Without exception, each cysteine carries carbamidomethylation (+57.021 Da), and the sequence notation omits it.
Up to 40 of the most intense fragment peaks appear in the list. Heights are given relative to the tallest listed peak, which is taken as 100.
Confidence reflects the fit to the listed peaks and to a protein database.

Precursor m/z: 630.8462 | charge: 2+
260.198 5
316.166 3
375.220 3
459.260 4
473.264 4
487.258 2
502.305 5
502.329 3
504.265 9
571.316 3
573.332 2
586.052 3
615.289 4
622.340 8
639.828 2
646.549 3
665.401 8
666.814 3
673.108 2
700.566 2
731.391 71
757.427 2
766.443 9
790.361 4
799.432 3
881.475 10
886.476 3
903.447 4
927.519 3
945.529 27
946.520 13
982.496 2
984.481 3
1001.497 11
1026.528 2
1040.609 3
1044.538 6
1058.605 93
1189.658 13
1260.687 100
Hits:
1. AMLK[+86.0368]VQEDIK [90%]
Modified residues: hydroxyisobutyrylation on K4; Calculated monoisotopic mass: 1259.6795 Da; Precursor error: -1.3 ppm; Residues the ladder does not order: V5-Q6, I9-K10
Identified fragments: 260.198: y2, 375.220: y3, 504.265: y4, 731.391: y6, 945.529: y7, 473.264: y7²⁺, 1058.605: y8, 1189.658: y9, 316.166: b3, 757.427: b6, 886.476: b7, 1001.497: b8, 615.289: y5-NH3, 927.519: y7-H2O, 1040.609: y8-H2O, 984.481: b8-NH3, 622.340: p-NH3²⁺, 1260.687: p, 459.260: int(MLK[+86.0368])

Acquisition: Species of origin: Mus musculus. Recorded for this sample: material: kidney. Enzyme used for proteolysis: trypsin. Acquisition instrument: timsTOF Pro. Fragment m/z values are singly charged equivalents where a charge could be assigned, and as recorded otherwise.